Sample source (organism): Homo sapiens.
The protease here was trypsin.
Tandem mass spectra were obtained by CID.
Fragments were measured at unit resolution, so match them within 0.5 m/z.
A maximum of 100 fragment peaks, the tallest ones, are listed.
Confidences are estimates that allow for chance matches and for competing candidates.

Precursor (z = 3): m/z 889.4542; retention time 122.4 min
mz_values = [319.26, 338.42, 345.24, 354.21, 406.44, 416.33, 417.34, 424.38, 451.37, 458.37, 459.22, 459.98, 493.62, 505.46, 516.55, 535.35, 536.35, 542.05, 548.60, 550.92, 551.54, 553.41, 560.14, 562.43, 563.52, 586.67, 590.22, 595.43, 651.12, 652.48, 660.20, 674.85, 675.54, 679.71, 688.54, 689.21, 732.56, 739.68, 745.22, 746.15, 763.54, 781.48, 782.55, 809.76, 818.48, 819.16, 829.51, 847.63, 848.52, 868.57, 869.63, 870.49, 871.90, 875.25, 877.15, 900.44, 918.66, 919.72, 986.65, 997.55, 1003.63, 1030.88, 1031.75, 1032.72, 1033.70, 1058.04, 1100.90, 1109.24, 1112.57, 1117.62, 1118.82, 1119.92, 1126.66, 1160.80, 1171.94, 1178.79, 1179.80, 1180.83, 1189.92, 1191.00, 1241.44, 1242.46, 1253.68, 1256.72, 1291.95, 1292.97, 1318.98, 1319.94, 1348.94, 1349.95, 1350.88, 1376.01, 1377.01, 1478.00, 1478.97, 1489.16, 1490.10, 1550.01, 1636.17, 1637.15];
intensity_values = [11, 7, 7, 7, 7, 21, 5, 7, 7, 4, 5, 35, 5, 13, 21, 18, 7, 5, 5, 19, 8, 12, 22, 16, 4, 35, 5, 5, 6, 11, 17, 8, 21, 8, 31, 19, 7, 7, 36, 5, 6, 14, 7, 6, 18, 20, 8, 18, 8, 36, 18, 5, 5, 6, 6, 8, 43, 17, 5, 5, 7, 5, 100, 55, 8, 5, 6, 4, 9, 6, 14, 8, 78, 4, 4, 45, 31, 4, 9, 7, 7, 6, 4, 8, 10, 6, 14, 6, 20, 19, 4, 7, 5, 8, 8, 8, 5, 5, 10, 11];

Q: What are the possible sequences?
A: [TMTpro]-TVGLGDAISAEGLFYSEVHPHY (very strong)

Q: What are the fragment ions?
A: 319.26 [y2] | 416.33 [y3] | 553.41 [y4] | 652.48 [y5] | 781.48 [y6] | 868.57 [y7] | 1178.79 [y9] | 739.68 [y12^2+] | 875.25 [y15^2+] | 406.44 [b1] | 505.46 [b2] | 562.43 [b3] | 675.54 [b4] | 732.56 [b5] | 847.63 [b6] | 918.66 [b7] | 459.98 [b7^2+] | 1031.75 [b8] | 1118.82 [b9] | 560.14 [b9^2+] | 1189.92 [b10] | 1318.98 [b11] | 660.20 [b11^2+] | 1376.01 [b12] | 688.54 [b12^2+] | 745.22 [b13^2+] | 1636.17 [b14] | 900.44 [b15^2+] | 535.35 [y4-H2O] | 763.54 [y6-H2O] | 651.12 [b11-H2O^2+] | 679.71 [b12-H2O^2+] | 516.55 [y8^2+ or b8^2+] | 818.48 [y14^2+ or b14^2+] | 829.51 [b21^3+ or b6-H2O] | 417.34 [y3 isotope] | 536.35 [y4-H2O isotope] | 563.52 [b3 isotope] | 782.55 [y6 isotope] | 848.52 [b6 isotope] | 869.63 [y7 isotope] | 919.72 [b7 isotope] | 1032.72 [b8 isotope] | 1119.92 [b9 isotope] | 1179.80 [y9 isotope] | 1191.00 [b10 isotope] | 1319.94 [b11 isotope] | 1377.01 [b12 isotope] | 1637.15 [b14 isotope]